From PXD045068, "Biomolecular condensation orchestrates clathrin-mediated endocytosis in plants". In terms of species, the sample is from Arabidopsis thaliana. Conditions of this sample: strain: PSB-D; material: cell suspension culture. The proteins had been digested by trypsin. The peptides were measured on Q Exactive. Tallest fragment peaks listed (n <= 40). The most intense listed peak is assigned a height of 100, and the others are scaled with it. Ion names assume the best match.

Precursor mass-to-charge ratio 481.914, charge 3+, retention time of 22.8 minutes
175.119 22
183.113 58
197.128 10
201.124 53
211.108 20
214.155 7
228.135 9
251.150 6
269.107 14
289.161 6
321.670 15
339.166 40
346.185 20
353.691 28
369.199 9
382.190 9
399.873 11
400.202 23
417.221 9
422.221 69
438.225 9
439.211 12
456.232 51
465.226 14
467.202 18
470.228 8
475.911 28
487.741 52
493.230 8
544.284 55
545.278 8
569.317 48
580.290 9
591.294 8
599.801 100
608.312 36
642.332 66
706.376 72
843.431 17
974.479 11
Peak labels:
175.12  y1+ +R
369.20  y3+ +GH
456.23  y4+ +S
569.32  y5+ +L
706.38  y6+ +H
353.69  y6++
843.43  y7+ +H
422.22  y7++
974.48  y8+ +M
487.74  y8++
544.28  y9++ +I
608.31  y10++ +Q
438.23  y4-H2O+
599.80  y10-NH3++
211.11  b2-H2O+
339.17  b3-H2O+
201.12  a2+
475.91  precursor-H2O+++
228.14  int VQ
251.15  int HL
269.11  int MH
382.19  int IMH
Interpretation: EVQIMHHLSGHR (confidence 99%)
Modified residues: none | Formula: C61H98N22O17S | Theoretical neutral mass: 1442.7201 Da | Bond coverage: 9 of 11 | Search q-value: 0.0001 | Observed mass: 1442.720 Da | Order not shown by the fragments: E1-V2, G10-H11
Likely co-fragmented peptide: QFAHLEENQGKPGAAGGGR, charge 4, m/z 481.74; its peaks: y3+ 289.16, y4+ 346.19, y5+ 417.22, y7+ 545.28, y8+ 642.33